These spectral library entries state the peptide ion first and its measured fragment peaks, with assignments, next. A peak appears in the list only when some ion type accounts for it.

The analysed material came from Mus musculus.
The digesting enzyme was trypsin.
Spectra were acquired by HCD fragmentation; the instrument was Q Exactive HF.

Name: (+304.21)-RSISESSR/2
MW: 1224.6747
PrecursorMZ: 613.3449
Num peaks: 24
157.109 94 y1-H2O+
158.093 164 y1-NH3+
175.119 705 y1+
245.125 89 y2-NH3+
262.151 81 y2+
305.214 63 tag ion
331.172 75 y3-H2O+
332.157 84 y3-NH3+
349.183 527 y3+
461.316 155 b1+
520.354 49 a2+
526.290 62 b7++
531.322 104 b2-NH3+
565.258 82 y5+
604.340 361 prec-H2O++
604.832 999 prec-NH3++
644.406 119 b3-NH3+
678.342 87 y6+
731.438 93 b4-NH3+
747.364 56 y7-H2O+
765.374 247 y7+
849.512 170 a5+
860.482 80 b5-NH3+
877.508 172 b5+
Probability: 0.99

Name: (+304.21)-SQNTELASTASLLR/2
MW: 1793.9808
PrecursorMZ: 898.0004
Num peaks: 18
158.092 192 y1-NH3+
175.119 744 y1+
271.177 113 y2-NH3+
305.214 999 tag ion
392.246 388 b1+
488.319 133 y4+
520.304 146 b2+
559.355 120 y5+
634.348 213 b3+
735.395 109 b4+
747.435 144 y7+
818.472 231 y8+
836.445 140 a5+
864.439 579 b5+
931.558 532 y9+
977.521 210 b6+
1048.560 183 b7+
1060.599 140 y10+
Probability: 0.99